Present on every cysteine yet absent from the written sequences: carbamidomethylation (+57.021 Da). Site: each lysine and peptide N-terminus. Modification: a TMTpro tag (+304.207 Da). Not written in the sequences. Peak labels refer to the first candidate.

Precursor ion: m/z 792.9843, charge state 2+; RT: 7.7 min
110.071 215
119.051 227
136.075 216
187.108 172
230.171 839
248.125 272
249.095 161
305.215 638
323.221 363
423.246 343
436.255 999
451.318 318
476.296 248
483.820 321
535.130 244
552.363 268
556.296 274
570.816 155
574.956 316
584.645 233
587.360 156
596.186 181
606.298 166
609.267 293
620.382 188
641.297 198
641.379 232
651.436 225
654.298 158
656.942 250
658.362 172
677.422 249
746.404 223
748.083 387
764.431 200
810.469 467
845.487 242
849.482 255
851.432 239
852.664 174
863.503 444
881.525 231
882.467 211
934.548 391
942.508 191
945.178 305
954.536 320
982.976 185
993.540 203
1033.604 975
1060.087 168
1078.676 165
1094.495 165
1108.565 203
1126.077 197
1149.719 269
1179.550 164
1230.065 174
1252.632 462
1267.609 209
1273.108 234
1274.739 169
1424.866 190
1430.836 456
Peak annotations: 305.22: tag ion, 436.26: b1, 451.32: y1, 552.36: y2, 620.38: b3, 651.44: y3, 746.40: b5-H2O, 764.43: b5, 845.49: b6-H2O, 863.50: b6, 934.55: b7, 1033.60: b8, 1078.68: y8, 1149.72: y9
Rank 1: MALGSVAVTK
Probability: 0.99
Mods: only the fixed ones | Calculated monoisotopic mass: 1583.9566 Da | Explained intensity: 31% | Cleavages seen: 8 of 9 | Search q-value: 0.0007 | From protein: Transgelin-3 (TAGLN3, Q9UI15) | Protein positions: 130-139 | Organism: Homo sapiens | Peptide ends: one end was not made by the enzyme

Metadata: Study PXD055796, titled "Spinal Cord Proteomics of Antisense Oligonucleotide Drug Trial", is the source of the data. Source species: Homo sapiens. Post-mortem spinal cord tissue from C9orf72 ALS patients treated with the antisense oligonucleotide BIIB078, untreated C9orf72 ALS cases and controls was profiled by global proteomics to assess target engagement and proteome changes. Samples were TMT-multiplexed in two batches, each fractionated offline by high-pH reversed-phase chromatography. Proteins were digested with trypsin. The fragmentation method was HCD, and the measurements were made on Orbitrap Astral.